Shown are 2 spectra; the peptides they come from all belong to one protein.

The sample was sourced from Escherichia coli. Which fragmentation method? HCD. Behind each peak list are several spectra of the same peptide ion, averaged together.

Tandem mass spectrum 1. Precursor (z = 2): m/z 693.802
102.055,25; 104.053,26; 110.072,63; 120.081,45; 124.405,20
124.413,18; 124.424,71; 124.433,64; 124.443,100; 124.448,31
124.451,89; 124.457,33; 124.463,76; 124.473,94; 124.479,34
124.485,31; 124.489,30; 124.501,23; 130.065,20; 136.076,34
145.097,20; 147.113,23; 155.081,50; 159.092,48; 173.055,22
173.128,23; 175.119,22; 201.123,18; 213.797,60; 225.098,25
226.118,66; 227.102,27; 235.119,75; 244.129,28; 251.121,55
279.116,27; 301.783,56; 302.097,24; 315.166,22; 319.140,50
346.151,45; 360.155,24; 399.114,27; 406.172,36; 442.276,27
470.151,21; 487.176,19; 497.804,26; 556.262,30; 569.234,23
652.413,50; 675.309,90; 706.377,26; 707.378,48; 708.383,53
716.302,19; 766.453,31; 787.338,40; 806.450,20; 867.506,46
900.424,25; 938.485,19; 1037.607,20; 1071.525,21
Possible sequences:
  N[+0.9840]GENALAFYSHY (prob. 0.99)
Interpreted peaks: immonium E at 102.055 | immonium H at 110.072 | immonium F at 120.081 | immonium Y at 136.076 | b2 at 173.055 | b3 at 302.097 | y2 at 319.140 | b4-NH3 at 399.114 | y3 at 406.172 | b5-NH3 at 470.151 | b5 at 487.176 | y4 at 569.234 | y5 at 716.302 | y6 at 787.338 | y7 at 900.424

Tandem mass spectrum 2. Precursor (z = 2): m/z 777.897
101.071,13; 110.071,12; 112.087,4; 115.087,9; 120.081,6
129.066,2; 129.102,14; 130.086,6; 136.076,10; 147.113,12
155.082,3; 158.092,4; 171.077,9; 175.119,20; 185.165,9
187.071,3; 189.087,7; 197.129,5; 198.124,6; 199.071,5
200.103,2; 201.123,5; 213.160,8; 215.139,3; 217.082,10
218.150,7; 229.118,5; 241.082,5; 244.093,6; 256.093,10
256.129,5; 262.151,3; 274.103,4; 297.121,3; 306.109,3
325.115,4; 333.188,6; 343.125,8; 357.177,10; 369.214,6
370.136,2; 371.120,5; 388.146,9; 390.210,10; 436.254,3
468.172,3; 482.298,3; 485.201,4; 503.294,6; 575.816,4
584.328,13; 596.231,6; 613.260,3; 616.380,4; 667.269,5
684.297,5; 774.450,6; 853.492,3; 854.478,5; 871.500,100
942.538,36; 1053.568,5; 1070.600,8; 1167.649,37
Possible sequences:
  N[+0.9840]TGNPQAPGTLIGASR (prob. 0.99)
Interpreted peaks: immonium Q at 101.071 | immonium R-NH3 at 112.087 | int GA at 129.066 | int PG at 155.082 | y1-NH3 at 158.092 | y1 at 175.119 | a2 at 189.087 | int TL-H2O at 197.129 | b2-H2O at 199.071 | int QA at 200.103 | int TL at 215.139 | b2 at 217.082 | b3-H2O at 256.093 | int PGT at 256.129 | y2 at 262.151 | b3 at 274.103 | y3 at 333.188 | int PGTL at 369.214 | b4-H2O at 370.136 | b4-NH3 at 371.120 | b4 at 388.146 | y4 at 390.210 | y9 2+ at 436.254 | b5-NH3 at 468.172 | int PGTLI at 482.298 | b5 at 485.201 | y5 at 503.294 | y12-NH3 2+ at 575.816 | y12 2+ at 584.328 | b6-NH3 at 596.231 | b6 at 613.260 | y6 at 616.380 | b7-NH3 at 667.269 | b7 at 684.297 | y8 at 774.450 | y9-H2O at 853.492 | y9-NH3 at 854.478 | y9 at 871.500 | y10 at 942.538 | y11-NH3 at 1053.568 | y11 at 1070.600 | y12 at 1167.649

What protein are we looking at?
Bifunctional aspartokinase/homoserine dehydrogenase 1 (thrA, P00561).

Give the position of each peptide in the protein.
NTGNPQAPGTLIGASR (284-299), NGENALAFYSHY (773-784).

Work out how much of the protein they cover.
The peptides cover 28 of the 820 residues, i.e. 3%.